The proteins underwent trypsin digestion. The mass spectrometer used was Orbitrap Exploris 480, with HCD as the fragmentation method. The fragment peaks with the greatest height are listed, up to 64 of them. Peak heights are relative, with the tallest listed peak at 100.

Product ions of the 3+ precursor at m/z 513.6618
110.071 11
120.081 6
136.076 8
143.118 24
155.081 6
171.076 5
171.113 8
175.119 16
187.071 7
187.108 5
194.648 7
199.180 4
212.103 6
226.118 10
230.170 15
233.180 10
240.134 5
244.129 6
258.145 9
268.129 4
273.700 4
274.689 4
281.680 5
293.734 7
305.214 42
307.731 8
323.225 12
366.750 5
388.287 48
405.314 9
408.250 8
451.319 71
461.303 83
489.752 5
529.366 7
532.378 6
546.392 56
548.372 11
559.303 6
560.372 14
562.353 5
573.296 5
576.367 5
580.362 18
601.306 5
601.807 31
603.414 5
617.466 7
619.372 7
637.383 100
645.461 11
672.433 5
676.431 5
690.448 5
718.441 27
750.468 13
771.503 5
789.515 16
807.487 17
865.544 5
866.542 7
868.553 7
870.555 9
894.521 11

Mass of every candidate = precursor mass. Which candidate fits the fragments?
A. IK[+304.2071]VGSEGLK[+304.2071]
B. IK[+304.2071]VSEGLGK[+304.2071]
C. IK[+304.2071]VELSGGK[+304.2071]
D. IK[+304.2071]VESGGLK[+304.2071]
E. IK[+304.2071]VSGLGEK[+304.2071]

Chosen: E (IK[+304.2071]VSGLGEK[+304.2071]).

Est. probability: 99%
Fragment assignments: 637.383: y3, 451.319: y1, 546.392: b2, 305.214: tag ion, 580.362: y2, 807.487: y5, 789.515: b5, 750.468: y4, 645.461: b3, 894.521: y6, 226.118: internal VSG-H2O, 258.145: internal SGL, 619.372: y3-H2O, 529.366: b2-NH3, 617.466: a3, 244.129: internal VSG, 676.431: internal K[+304.2071]VSG, 281.680: y2-H2O++, 240.134: internal SGL-H2O, 366.750: b4++, 771.503: b5-H2O, 562.353: y2-H2O, 273.700: b2++